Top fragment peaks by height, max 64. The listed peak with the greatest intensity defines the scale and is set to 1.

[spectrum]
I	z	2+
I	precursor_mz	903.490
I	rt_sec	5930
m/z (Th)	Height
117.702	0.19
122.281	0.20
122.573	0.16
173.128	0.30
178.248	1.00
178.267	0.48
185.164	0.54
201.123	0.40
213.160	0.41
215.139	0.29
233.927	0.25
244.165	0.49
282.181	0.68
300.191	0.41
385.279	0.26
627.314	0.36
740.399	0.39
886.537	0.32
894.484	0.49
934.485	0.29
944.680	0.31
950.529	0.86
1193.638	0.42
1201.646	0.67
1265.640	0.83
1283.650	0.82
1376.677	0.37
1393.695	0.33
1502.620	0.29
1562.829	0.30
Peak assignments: 173.128 -> internal-IS-CO | 185.164 -> a2 | 201.123 -> internal-IS | 213.160 -> b2 | 282.181 -> b3-H2O | 300.191 -> b3 | 627.314 -> y5 | 740.399 -> y6 | 886.537 -> y8-CH4SO | 894.484 -> precursor-H2O++ | 950.529 -> y8 | 1201.646 -> y11-CH4SO | 1265.640 -> y11 | 1376.677 -> y12-NH3 | 1393.695 -> y12
Shortlist:
1. VISIQGEEPLIM(+15.99)GLYK (fairly high, 90%)
Modified residues: oxidation on M12; Share of listed intensity explained: 56%; Bond coverage: 7 of 15

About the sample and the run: The sample: organism: Saccharomyces cerevisiae. Proteolytic enzyme: trypsin. Ions fragmented via HCD.